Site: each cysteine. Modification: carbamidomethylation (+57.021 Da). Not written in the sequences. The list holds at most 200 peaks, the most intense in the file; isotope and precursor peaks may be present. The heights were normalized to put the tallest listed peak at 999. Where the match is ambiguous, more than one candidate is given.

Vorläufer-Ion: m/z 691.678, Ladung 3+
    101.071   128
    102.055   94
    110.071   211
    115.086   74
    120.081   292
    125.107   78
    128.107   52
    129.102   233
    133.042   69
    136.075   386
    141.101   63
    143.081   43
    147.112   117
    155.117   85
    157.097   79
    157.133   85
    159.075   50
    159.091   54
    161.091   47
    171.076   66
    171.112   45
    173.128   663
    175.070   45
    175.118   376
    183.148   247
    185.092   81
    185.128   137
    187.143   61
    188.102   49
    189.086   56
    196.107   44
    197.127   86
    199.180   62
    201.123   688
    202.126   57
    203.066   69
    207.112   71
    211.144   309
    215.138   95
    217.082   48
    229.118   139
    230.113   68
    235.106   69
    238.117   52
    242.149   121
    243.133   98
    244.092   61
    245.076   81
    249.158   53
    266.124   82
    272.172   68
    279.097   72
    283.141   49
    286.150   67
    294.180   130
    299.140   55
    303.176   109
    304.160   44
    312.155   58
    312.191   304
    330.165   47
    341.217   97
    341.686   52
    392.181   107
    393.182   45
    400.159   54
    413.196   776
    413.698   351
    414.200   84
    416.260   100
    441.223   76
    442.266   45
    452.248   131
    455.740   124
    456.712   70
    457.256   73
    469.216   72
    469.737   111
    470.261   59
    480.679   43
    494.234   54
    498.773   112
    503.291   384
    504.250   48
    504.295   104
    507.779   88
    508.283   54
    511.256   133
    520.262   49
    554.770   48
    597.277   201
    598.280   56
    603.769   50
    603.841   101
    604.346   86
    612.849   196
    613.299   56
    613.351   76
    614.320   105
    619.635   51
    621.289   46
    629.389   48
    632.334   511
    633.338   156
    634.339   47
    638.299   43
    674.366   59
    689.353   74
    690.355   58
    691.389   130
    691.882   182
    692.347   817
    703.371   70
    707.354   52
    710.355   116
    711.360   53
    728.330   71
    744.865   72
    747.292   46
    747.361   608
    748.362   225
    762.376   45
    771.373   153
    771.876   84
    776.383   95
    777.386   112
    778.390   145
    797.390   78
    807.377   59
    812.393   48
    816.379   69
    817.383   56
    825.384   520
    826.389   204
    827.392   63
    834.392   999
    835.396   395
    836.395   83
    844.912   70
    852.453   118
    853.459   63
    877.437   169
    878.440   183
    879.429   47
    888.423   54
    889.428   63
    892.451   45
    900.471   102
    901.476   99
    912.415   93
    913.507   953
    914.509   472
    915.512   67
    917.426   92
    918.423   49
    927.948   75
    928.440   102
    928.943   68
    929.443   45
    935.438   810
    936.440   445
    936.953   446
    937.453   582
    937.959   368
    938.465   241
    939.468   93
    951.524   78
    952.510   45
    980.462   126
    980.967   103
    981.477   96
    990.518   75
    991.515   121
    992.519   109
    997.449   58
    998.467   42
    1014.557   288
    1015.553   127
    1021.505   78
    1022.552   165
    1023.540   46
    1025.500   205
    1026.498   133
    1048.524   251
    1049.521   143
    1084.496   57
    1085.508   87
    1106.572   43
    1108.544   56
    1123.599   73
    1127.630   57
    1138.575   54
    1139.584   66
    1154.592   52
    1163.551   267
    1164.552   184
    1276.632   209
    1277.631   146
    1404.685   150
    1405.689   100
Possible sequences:
1) LSPSFHQLDITSDESIQR | 99%
Modified residues: none; Elemental formula: C89H141N25O32; Matched intensity: 52%; Backbone bonds with an ion: 17 of 17; Neutral mass: 2072.012 Da; Residues whose order the peaks leave open: none
Peak annotations: y1 = 175.118, y2 = 303.176, y3 = 416.260, y4 = 503.291, y5 = 632.334, y6 = 747.361, y7 = 834.392, y8 = 935.438, y9 = 1048.524, y10 = 1163.551, y11 = 1276.632, y12 = 1404.685, y13²⁺ = 771.373, y14²⁺ = 844.912, y15²⁺ = 888.423, y16²⁺ = 936.953, y17²⁺ = 980.462, b2 = 201.123, b7 = 797.390, b8²⁺ = 455.740, b9 = 1025.500, b10 = 1138.575, y2-NH3 = 286.150, y5-H2O = 614.320, y7-H2O = 816.379, y8-H2O = 917.426, y13-H2O²⁺ = 762.376, y15-H2O²⁺ = 879.429, y16-H2O²⁺ = 927.948, y16-NH3²⁺ = 928.440, b9-H2O²⁺ = 504.250, a2 = 173.128, int SP-CO = 157.097, int TS-CO = 161.091, int TS-H2O = 171.076, int SD-CO = 175.070, int SP = 185.092, int IT-CO = 187.143, int TS = 189.086, int IT-H2O = 197.127, int SD = 203.066, int SF-CO = 207.112, int IT = 215.138, int ES = 217.082, int LD = 229.118, int SF = 235.106, int QL = 242.149, int DE = 245.076, int HQ = 266.124, int DIT-H2O = 312.155, int DIT = 330.165, int PSFH = 469.216, int QLDI = 470.261, int HQLD = 494.234, int PSFHQ = 597.277, int PSFHQL = 710.355, immonium Q = 101.071, immonium E = 102.055, immonium H = 110.071, immonium F = 120.081, b2 13C = 202.126, y4 13C = 504.295, int PSFHQ 13C = 598.280, y5 13C = 633.338, y5 13C2 = 634.339, int PSFHQL 13C = 711.360, y6 13C = 748.362, y13²⁺ 13C = 771.876, y7-H2O 13C = 817.383, y7 13C = 835.396, y7 13C2 = 836.395, y8-H2O 13C = 918.423, y16-NH3²⁺ 13C = 928.943, y16-NH3²⁺ 13C2 = 929.443, y8 13C = 936.440, y16²⁺ 13C = 937.453, y16²⁺ 13C2 = 937.959, y16²⁺ 13C3 = 938.465, y17²⁺ 13C = 980.967, y17²⁺ 13C2 = 981.477, b9 13C = 1026.498, y9 13C = 1049.521, b10 13C = 1139.584, y10 13C = 1164.552, y11 13C = 1277.631, y12 13C = 1405.689

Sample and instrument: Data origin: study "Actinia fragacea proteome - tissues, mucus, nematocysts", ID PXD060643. Organism: Actinia fragacea. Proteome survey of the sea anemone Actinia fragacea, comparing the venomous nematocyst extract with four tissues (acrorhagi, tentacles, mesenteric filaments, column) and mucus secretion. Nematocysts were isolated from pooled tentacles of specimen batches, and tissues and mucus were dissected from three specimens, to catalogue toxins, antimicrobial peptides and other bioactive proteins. Sample conditions: material: nematocysts; extract: SDT buffer protein extract, trypsin digest. The proteins had been digested by trypsin. Instrument: Q Exactive HF.